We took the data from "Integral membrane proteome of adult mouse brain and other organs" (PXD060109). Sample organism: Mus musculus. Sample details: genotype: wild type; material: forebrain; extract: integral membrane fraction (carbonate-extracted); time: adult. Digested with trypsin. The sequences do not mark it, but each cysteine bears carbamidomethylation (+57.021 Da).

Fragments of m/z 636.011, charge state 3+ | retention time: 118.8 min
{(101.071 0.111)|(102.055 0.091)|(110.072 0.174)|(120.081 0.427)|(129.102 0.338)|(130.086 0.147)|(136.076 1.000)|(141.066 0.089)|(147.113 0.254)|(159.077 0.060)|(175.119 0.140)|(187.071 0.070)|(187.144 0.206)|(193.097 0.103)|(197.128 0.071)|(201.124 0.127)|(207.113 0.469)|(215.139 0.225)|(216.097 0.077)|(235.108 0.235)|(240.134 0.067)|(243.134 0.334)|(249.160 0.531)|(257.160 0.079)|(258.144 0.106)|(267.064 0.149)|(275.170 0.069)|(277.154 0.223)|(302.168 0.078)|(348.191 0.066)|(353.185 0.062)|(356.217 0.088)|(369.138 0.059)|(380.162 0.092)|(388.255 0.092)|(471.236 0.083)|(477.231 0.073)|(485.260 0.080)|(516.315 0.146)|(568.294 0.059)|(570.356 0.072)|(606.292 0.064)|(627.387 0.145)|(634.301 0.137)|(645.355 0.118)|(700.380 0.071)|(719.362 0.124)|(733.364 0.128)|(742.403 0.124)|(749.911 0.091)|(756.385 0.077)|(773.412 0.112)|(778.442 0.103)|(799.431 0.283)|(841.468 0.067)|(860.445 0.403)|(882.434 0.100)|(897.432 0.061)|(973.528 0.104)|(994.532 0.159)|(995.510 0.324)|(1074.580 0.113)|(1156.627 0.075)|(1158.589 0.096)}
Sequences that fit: {"AYLELEITLSQEQIQK": "99%"}
Chemical formula: C85H140N20O29 | Theoretical neutral mass: 1905.0095 Da | Share of listed intensity explained: 45% | Protein: Reticulon-1 (Rtn1, Q8K0T0) | Location: 663-678 | Residues the ladder does not order: A1-Y2, L5-E6
Explained peaks: 101.071 -> imm Q, 102.055 -> imm E, 129.102 -> y1-H2O, 130.086 -> y1-NH3, 136.076 -> imm Y, 147.113 -> y1, 207.113 -> a2, 235.108 -> b2, 257.160 -> y2-H2O, 258.144 -> y2-NH3, 275.170 -> y2, 302.168 -> TLS internal, 348.191 -> b3, 356.217 -> LEL internal, 388.255 -> y3, 477.231 -> b4, 485.260 -> LELE internal, 516.315 -> y4, 645.355 -> y5, 719.362 -> b6, 756.385 -> y6-NH3, 773.412 -> y6, 860.445 -> y7, 973.528 -> y8, 1074.580 -> y9